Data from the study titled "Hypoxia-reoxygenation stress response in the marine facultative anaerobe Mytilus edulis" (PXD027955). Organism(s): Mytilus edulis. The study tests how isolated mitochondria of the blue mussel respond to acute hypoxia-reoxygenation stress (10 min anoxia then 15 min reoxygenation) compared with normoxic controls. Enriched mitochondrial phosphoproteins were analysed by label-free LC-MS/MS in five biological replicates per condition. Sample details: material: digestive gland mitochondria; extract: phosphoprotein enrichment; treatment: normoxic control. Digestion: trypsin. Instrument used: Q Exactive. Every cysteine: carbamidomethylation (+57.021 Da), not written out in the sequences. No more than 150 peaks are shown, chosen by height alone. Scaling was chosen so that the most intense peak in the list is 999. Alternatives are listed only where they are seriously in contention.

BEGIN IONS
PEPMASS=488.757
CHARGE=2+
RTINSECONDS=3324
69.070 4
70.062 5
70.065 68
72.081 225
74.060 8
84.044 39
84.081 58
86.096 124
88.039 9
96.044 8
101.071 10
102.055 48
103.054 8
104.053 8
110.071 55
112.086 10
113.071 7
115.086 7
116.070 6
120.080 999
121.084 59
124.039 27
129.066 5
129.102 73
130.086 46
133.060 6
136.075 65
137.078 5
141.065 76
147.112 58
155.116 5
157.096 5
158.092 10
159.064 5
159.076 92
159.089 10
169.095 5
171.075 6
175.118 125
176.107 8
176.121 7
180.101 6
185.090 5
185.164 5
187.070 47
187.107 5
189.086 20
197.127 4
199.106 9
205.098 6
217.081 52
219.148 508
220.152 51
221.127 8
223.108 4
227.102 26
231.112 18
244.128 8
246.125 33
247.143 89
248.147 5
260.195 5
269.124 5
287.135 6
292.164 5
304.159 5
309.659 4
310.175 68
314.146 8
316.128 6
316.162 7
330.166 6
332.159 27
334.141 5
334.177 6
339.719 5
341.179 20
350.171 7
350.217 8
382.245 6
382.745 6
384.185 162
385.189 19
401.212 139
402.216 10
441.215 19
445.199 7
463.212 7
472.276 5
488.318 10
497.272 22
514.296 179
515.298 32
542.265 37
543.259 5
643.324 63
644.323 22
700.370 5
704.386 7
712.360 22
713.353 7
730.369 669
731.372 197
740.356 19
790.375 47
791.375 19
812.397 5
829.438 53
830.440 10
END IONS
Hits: {"FVSELPER": "confident, 99%"}
PTMs: none
Calculated monoisotopic mass: 975.5025 Da
Explained intensity: 76%
Bond coverage: 7 of 7
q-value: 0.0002
Observed mass: 975.499 Da
What each peak is: 175.118 (y1) | 304.159 (y2) | 401.212 (y3) | 514.296 (y4) | 730.369 (y6) | 829.438 (y7) | 247.143 (b2) | 334.177 (b3) | 463.212 (b4) | 158.092 (y1-NH3) | 287.135 (y2-NH3) | 384.185 (y3-NH3) | 497.272 (y4-NH3) | 712.360 (y6-H2O) | 316.162 (b3-H2O) | 219.148 (a2) | 169.095 (VS-H2O internal) | 187.107 (VS internal) | 189.086 (SE-CO internal) | 199.106 (PE-CO internal) | 217.081 (SE internal) | 227.102 (PE internal) | 330.166 (SEL internal) | 70.065 (imm P) | 72.081 (imm V) | 84.044 (imm E-H2O) | 86.096 (imm L/I) | 102.055 (imm E) | 112.086 (imm R-NH3) | 120.080 (imm F) | 121.084 (imm F M+1) | 176.121 (y1 M+1) | 220.152 (a2 M+1) | 248.147 (b2 M+1) | 385.189 (y3-NH3 M+1) | 402.216 (y3 M+1) | 515.298 (y4 M+1) | 731.372 (y6 M+1) | 830.440 (y7 M+1)